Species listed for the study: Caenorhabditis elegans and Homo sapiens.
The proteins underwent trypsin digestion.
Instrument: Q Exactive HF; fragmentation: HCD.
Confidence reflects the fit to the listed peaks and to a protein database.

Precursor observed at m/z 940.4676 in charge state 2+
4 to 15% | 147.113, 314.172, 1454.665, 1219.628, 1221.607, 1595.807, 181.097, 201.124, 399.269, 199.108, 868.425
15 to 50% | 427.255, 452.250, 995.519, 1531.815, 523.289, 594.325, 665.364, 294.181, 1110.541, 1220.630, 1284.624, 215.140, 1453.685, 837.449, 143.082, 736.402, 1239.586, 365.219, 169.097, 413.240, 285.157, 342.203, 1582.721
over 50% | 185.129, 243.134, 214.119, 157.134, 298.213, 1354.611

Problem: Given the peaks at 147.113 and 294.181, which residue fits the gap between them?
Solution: It works out to 147.068, which fits phenylalanine (F) (residue mass 147.068).

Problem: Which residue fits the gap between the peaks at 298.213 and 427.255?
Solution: Observed 129.042, residue mass 129.043, matched to glutamate (E).

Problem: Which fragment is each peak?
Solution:
mz,ion
147.113,y1 +K
294.181,y2 +F
365.219,y3 +A
452.250,y4 +S
523.289,y5 +A
594.325,y6 +A
665.364,y7 +A
736.402,y8 +A
837.449,y9 +T
995.519,y11 +GT
1110.541,y12 +D
1239.586,y13 +E
1354.611,y14 +D
1453.685,y15 +V
1582.721,y16 +E
185.129,b2 +AI
298.213,b3 +I
427.255,b4 +E
157.134,a2
143.082,internal AA
214.119,internal AAA
215.140,internal IE-CO
243.134,internal IE
285.157,internal AAAA
342.203,internal IEV

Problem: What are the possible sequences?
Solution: AIIEVDEDGTTAAAASAFK
Conf.: 99%
Other candidates: none found